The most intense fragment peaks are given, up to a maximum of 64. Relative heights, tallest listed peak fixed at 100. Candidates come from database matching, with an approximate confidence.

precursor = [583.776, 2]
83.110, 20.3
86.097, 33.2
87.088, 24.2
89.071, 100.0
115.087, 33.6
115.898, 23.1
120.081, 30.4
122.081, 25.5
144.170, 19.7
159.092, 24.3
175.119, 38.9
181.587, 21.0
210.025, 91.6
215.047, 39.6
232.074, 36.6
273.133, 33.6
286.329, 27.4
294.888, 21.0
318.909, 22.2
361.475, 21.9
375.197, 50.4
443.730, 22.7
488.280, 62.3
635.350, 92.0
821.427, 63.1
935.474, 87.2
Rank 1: AC(cam)NWFLAER
Assignment confidence: secure, 99%
Alternatives: none close
Chemical formula: C52H75N15O14S | Monoisotopic mass: 1165.5339 Da | Share of listed intensity explained: 49% | Bonds covered: 6 of 8 | Precursor neutral mass: 1165.537 Da
Labelled peaks: 175.119: y1, 375.197: y3, 488.280: y4, 635.350: y5, 821.427: y6, 935.474: y7, 232.074: b2, 86.097: imm L/I, 120.081: imm F, 159.092: imm W

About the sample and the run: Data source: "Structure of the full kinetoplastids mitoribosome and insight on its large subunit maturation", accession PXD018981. The study's record names Leishmania tarentolae and Trypanosoma cruzi cruzi. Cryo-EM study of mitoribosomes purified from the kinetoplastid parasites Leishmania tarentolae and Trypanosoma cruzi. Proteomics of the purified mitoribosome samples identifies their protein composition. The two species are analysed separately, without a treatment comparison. Protein digestion was performed with trypsin. The instrument in this experiment was Q Exactive.